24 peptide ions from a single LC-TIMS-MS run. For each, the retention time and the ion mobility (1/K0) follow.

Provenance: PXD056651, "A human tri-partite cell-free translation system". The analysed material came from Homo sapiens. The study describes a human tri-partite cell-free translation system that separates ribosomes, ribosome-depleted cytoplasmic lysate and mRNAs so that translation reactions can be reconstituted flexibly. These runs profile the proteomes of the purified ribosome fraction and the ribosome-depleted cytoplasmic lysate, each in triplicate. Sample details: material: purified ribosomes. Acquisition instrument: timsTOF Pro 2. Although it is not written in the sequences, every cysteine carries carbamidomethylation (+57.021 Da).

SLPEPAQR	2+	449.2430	22.1	0.781
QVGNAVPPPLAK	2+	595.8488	45.8	0.893
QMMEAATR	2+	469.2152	17.4	0.788
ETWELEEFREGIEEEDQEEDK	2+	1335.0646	77.1	1.301
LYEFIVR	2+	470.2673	68.2	0.800
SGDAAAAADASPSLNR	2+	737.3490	29.8	0.976
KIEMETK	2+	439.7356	11.1	0.787
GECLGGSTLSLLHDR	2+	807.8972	61.6	1.081
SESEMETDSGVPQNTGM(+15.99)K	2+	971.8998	26.5	1.097
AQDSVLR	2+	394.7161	16.7	0.726
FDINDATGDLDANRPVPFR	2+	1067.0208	78.4	1.154
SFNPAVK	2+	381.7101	24.1	0.727
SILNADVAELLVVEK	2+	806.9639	104.0	1.119
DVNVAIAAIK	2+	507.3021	53.2	0.854
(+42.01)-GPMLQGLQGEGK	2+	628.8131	11.8	0.898
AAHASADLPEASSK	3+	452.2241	17.7	0.745
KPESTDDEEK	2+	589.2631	3.8	0.874
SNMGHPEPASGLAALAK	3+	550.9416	50.8	0.784
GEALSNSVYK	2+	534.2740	28.3	0.862
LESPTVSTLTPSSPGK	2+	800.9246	55.1	1.044
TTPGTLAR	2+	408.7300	16.7	0.748
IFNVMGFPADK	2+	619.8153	81.7	0.913
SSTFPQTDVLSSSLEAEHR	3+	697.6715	67.6	0.919
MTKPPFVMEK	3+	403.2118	45.6	0.736